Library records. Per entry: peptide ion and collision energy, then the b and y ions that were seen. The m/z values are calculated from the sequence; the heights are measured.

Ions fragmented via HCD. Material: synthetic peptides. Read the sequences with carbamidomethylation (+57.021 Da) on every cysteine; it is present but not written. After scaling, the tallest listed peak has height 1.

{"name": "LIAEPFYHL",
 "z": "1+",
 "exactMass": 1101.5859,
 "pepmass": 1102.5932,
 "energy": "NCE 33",
 "ions": {"227.175": [0.23, "b2+"],"269.161": [1.00, "y2+"],"298.213": [0.15, "b3+"],"427.255": [0.09, "b4+"],"432.224": [0.42, "y3+"],"676.345": [0.84, "y5+"]}}

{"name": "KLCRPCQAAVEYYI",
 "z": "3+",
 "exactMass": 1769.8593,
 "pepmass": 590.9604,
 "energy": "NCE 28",
 "ions": {"132.102": [0.28, "y1+"],"242.186": [0.01, "b2+"],"295.165": [0.22, "y2+"],"458.229": [0.01, "y3+"],"472.234": [0.01, "b7++"],"507.752": [0.04, "b8++"],"543.271": [0.18, "b9++"],"558.318": [0.01, "b4+"],"592.805": [0.25, "b10++"],"657.326": [1.00, "b11++"],"738.858": [0.65, "b12++"],"820.390": [0.12, "b13++"],"1014.497": [0.01, "b8+"],"1085.534": [0.02, "b9+"],"1184.603": [0.01, "b10+"],"1313.645": [0.02, "b11+"]}}

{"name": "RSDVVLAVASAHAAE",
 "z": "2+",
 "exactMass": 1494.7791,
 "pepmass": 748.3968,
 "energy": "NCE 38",
 "ions": {"148.060": [0.47, "y1+"],"359.167": [0.22, "b3+"],"371.216": [0.25, "b7++"],"420.751": [0.27, "b8++"],"427.194": [0.21, "y4+"],"456.269": [0.15, "b9++"],"458.236": [0.20, "b4+"],"557.304": [0.13, "b5+"],"603.833": [0.31, "b12++"],"639.352": [0.12, "b13++"],"670.388": [0.21, "b6+"],"674.870": [0.07, "b14++"],"741.425": [0.51, "b7+"],"840.494": [0.18, "b8+"],"911.531": [0.14, "b9+"],"998.563": [0.33, "b10+"],"1069.600": [1.00, "b11+"]}}

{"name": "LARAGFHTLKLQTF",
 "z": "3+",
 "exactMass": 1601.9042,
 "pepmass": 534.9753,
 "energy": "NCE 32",
 "ions": {"166.086": [1.00, "y1+"],"185.128": [0.05, "b2+"],"267.134": [0.56, "y2+"],"341.230": [0.05, "b3+"],"377.211": [0.58, "b7++"],"395.193": [0.05, "y3+"],"427.735": [0.63, "b8++"],"469.288": [0.07, "b5+"],"484.277": [0.33, "b9++"],"494.285": [0.06, "y8++"],"548.325": [0.28, "b10++"],"567.819": [0.03, "y9++"],"604.867": [0.36, "b11++"],"616.357": [0.77, "b6+"],"636.372": [0.18, "y5+"],"668.896": [0.35, "b12++"],"719.420": [0.21, "b13++"],"749.456": [0.17, "y6+"],"753.415": [0.14, "b7+"],"850.503": [0.20, "y7+"],"854.463": [0.05, "b8+"],"967.547": [0.12, "b9+"]}}

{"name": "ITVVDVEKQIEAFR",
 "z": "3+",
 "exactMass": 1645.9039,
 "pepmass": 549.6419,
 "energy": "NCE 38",
 "ions": {"175.119": [0.36, "y1+"],"215.139": [0.65, "b2+"],"322.187": [0.12, "y2+"],"393.224": [0.35, "y3+"],"446.256": [0.27, "y7++"],"510.777": [0.18, "y8++"],"522.267": [0.56, "y4+"],"560.311": [0.26, "y9++"],"617.825": [0.56, "y10++"],"635.351": [0.63, "y5+"],"667.359": [0.68, "y11++"],"716.893": [0.32, "y12++"],"763.410": [1.00, "y6+"],"767.417": [0.31, "y13++"],"891.505": [0.84, "y7+"],"1020.547": [0.81, "y8+"],"1119.616": [0.24, "y9+"],"1234.643": [0.61, "y10+"],"1333.711": [0.28, "y11+"]}}

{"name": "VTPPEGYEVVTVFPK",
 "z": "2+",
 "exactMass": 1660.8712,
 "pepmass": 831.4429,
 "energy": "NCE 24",
 "ions": {"147.113": [0.01, "y1+"],"201.123": [0.01, "b2+"],"244.166": [0.02, "y2+"],"298.176": [0.01, "b3+"],"391.234": [0.01, "y3+"],"395.229": [0.01, "b4+"],"490.302": [0.01, "y4+"],"524.271": [0.01, "b5+"],"581.293": [0.01, "b6+"],"591.350": [0.01, "y5+"],"682.858": [0.01, "y12++"],"690.419": [0.01, "y6+"],"731.385": [1.00, "y13++"],"744.356": [0.01, "b7+"],"781.909": [0.02, "y14++"],"789.487": [0.01, "y7+"],"873.399": [0.01, "b8+"],"918.529": [0.01, "y8+"],"972.467": [0.01, "b9+"],"1071.536": [0.01, "b10+"],"1081.593": [0.01, "y9+"],"1138.614": [0.01, "y10+"],"1172.583": [0.01, "b11+"],"1267.657": [0.01, "y11+"],"1271.652": [0.01, "b12+"],"1364.710": [0.02, "y12+"],"1418.720": [0.01, "b13+"],"1461.762": [0.01, "y13+"]}}

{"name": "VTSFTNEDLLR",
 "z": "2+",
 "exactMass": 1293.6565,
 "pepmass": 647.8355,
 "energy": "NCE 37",
 "ions": {"175.119": [0.46, "y1+"],"201.123": [0.28, "b2+"],"288.155": [0.01, "b3+"],"288.203": [0.15, "y2+"],"401.287": [0.54, "y3+"],"430.727": [0.01, "y7++"],"504.261": [0.01, "y8++"],"516.314": [0.33, "y4+"],"645.357": [0.27, "y5+"],"759.400": [0.55, "y6+"],"779.357": [0.01, "b7+"],"860.447": [1.00, "y7+"],"1007.516": [0.38, "y8+"],"1094.548": [0.86, "y9+"],"1195.595": [0.19, "y10+"]}}

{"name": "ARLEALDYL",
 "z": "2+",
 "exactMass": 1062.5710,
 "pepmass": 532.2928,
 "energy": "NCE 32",
 "ions": {"132.102": [0.15, "y1+"],"228.146": [0.01, "b2+"],"295.165": [0.11, "y2+"],"327.700": [0.01, "b6++"],"385.214": [0.01, "b7++"],"470.272": [0.05, "b4+"],"541.309": [0.15, "b5+"],"654.393": [0.11, "b6+"],"769.420": [1.00, "b7+"],"932.484": [0.18, "b8+"]}}

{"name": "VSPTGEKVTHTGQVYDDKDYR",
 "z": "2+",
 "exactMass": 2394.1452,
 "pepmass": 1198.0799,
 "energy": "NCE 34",
 "ions": {"175.119": [0.09, "y1+"],"338.182": [1.00, "y2+"],"453.209": [0.05, "y3+"],"571.272": [0.06, "b6+"],"581.304": [0.31, "y4+"],"696.331": [0.30, "y5+"],"699.367": [0.04, "b7+"],"798.436": [0.14, "b8+"],"799.366": [0.02, "y13++"],"811.358": [0.05, "y6+"],"899.483": [0.05, "b9+"],"912.947": [0.11, "y15++"],"974.421": [0.10, "y7+"],"977.469": [0.02, "y16++"],"1005.979": [0.06, "y17++"],"1036.542": [0.06, "b10+"],"1056.503": [0.04, "y18++"],"1073.490": [0.06, "y8+"],"1105.030": [0.34, "y19++"],"1137.590": [0.06, "b11+"],"1148.546": [0.07, "y20++"],"1258.570": [0.20, "y10+"],"1322.670": [0.03, "b13+"],"1359.618": [0.21, "y11+"],"1421.738": [0.03, "b14+"],"1496.676": [0.13, "y12+"],"1597.724": [0.22, "y13+"],"1696.792": [0.07, "y14+"],"1699.829": [0.03, "b16+"],"1814.856": [0.02, "b17+"]}}

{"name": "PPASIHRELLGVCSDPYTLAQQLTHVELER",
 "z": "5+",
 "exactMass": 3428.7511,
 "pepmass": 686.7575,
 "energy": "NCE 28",
 "ions": {"175.119": [0.12, "y1+"],"195.113": [0.02, "b2+"],"266.150": [0.02, "b3+"],"304.162": [0.02, "y2+"],"353.182": [0.03, "b4+"],"391.711": [0.02, "y6++"],"417.246": [0.07, "y3+"],"424.247": [0.04, "b12+++"],"442.235": [0.05, "y7++"],"466.266": [0.02, "b5+"],"477.591": [0.02, "b13+++"],"498.777": [0.02, "y8++"],"501.280": [0.07, "b9++"],"544.944": [0.16, "b15+++"],"546.288": [0.15, "y4+"],"557.822": [0.12, "b10++"],"562.807": [0.07, "y9++"],"577.294": [0.03, "b16+++"],"586.333": [0.43, "b11++"],"599.988": [0.13, "y15+++"],"603.325": [0.02, "b6+"],"626.836": [0.12, "y10++"],"635.867": [0.49, "b12++"],"645.357": [0.17, "y5+"],"662.354": [0.50, "y11++"],"665.332": [0.04, "b18+++"],"667.341": [0.03, "y17+++"],"715.882": [0.09, "b13++"],"718.896": [0.25, "y12++"],"759.398": [0.09, "b14++"],"769.420": [0.52, "y13++"],"782.416": [0.16, "y6+"],"810.409": [0.02, "y21+++"],"816.912": [1.00, "b15++"],"850.952": [0.14, "y14++"],"865.438": [0.08, "b16++"],"883.455": [0.21, "b24+++"],"883.463": [0.21, "y7+"],"899.478": [0.19, "y15++"],"946.970": [0.09, "b17++"],"956.992": [0.03, "y16++"],"996.547": [0.11, "y8+"],"1000.508": [0.02, "y17++"],"1001.553": [0.03, "b9+"],"1114.637": [0.02, "b10+"],"1124.606": [0.08, "y9+"],"1252.664": [0.03, "y10+"],"1323.702": [0.05, "y11+"],"1324.679": [0.05, "b24++"]}}

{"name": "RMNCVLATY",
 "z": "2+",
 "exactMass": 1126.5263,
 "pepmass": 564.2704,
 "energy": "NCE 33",
 "ions": {"182.081": [0.79, "y1+"],"281.615": [0.13, "b4++"],"283.129": [0.60, "y2+"],"288.149": [0.03, "b2+"],"331.149": [0.16, "b5++"],"354.166": [0.03, "y3+"],"387.691": [0.07, "b6++"],"402.192": [0.04, "b3+"],"473.733": [0.04, "b8++"],"562.222": [0.31, "b4+"],"661.291": [0.68, "b5+"],"774.375": [0.81, "b6+"],"845.412": [1.00, "b7+"],"946.460": [0.28, "b8+"]}}